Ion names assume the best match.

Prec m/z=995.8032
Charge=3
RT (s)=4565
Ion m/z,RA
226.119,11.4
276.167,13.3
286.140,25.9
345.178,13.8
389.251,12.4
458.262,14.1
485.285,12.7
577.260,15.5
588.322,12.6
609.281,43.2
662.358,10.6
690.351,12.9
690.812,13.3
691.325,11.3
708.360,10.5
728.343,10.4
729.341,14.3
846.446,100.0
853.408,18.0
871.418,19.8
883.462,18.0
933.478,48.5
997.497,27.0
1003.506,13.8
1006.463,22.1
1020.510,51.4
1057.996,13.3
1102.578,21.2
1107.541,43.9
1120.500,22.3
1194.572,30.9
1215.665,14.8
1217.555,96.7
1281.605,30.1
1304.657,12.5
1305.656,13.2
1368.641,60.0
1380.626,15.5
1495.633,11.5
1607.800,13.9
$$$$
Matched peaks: y2 276.167, y3 389.251, y5 662.358, y7 846.446, y8 933.478, y9 1020.510, y10 1107.541, y11 1194.572, y12 1281.605, y13 1368.641, y21^2 1057.996, b4 345.178, b5 458.262, b7 708.360, b8 871.418, b7-H2O 690.351, b8-H2O 853.408, internal PTS 286.140
Best hit: SSLGLSYYPTSSTSSVSSSSSSPSSWLTR [0.99]
Modified residues: none
Formula: C127H197N33O50
Calculated mass: 2984.3887 Da
Precursor error: -0.3 ppm
Explained intensity: 54%
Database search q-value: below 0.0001
Protein match: Emerin (Emd, O08579)
Location: 176-204
Protein's organism: Mus musculus
Neutral mass: 2984.388 Da
Order not shown by the fragments: S1-G4, S6-Y7, P9-V16, P23-S24, S25-W26, T28-R29

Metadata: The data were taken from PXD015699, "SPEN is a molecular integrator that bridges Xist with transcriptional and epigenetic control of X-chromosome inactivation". Sampled organism(s): Mus musculus. The study asks how the Xist-binding protein SPEN mediates gene silencing during X-chromosome loss of activity in mouse embryos and embryonic stem cells. Proteomics after GFP-trap pull-down from nuclear extracts was used to identify protein partners of SPEN's SPOC domain. Recorded for this sample: material: nuclear extract; extract: GFP-trap immunoprecipitate. The peptides result from digestion with trypsin. The mass spectrometer used was Q Exactive HF-X, with HCD as the fragmentation method.